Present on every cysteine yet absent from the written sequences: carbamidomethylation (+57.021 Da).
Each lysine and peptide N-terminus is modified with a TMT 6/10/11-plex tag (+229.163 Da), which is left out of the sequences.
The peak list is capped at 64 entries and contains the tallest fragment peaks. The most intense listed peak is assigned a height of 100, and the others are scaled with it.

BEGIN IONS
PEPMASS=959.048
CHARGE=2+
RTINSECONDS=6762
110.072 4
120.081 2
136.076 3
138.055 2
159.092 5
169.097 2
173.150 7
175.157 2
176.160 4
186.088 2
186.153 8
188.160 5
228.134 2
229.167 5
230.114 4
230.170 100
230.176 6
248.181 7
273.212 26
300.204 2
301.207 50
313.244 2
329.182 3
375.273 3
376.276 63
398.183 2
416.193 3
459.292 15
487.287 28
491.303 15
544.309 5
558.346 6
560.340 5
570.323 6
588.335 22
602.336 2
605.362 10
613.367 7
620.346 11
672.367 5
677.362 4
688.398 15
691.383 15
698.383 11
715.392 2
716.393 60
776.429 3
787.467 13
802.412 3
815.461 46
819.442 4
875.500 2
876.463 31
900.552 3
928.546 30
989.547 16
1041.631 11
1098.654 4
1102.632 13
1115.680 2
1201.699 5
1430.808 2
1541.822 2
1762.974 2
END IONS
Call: AWTQVLLGQAEDK
Chance of being right: 99%
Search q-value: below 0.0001 | From protein: Cytoplasmic dynein 1 heavy chain 1 (DYNC1H1, Q14204) | Organism: Homo sapiens | Observed mass: 1916.081 Da
Peak annotations: 376.276 y_1, 491.303 y_2, 620.346 y_3, 691.383 y_4, 819.442 y_5, 876.463 y_6, 989.547 y_7, 1102.632 y_8, 1201.699 y_9, 1430.808 y_11, 301.207 b_1, 487.287 b_2, 588.335 b_3, 716.393 b_4, 815.461 b_5, 928.546 b_6, 1041.631 b_7, 1098.654 b_8, 1541.822 b_12, 602.336 y_3-H2O, 802.412 y_5-NH3, 570.323 b_3-H2O, 698.383 b_4-H2O, 273.212 a_1, 459.292 a_2, 560.340 a_3, 688.398 a_4, 787.467 a_5, 900.552 a_6, 186.088 GQ internal, 228.134 QV internal, 230.114 TQ internal, 329.182 TQV internal, 398.183 WTQ-H2O internal, 416.193 WTQ internal, 159.092 imm W, 230.170 cleaved tag

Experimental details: Organism(s): Homo sapiens. Sample details: run type: fraction series; material: cells; fraction: 6. The digestion used trypsin. Data were collected with HCD fragmentation on Q Exactive HF.